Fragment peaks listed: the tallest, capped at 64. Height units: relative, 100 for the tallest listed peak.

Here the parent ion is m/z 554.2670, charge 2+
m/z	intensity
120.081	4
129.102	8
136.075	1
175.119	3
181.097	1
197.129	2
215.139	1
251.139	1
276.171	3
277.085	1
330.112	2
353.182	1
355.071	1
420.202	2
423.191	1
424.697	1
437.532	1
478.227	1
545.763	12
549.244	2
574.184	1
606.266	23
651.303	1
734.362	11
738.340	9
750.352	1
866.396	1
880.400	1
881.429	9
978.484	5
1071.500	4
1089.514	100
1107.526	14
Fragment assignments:
m/z 175.12: y1
m/z 420.20: y3
m/z 549.24: y4
m/z 606.27: y5
m/z 734.36: y6
m/z 881.43: y7
m/z 978.48: y8
m/z 1107.53: prec
m/z 120.08: Imm-F
Match: EPFKGEMNR
Reliability: very strong, 99%
Calculated mass: 1106.5179 Da; Backbone bonds with an ion: 7 of 8; From protein: Chromodomain-helicase-DNA-binding protein 4 (CHD4, Q14839); Position in protein: 1763-1771

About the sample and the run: The sample was prepared from Homo sapiens. These peptides were analyzed without prior protease digestion. Instrument of acquisition: Orbitrap Ascend.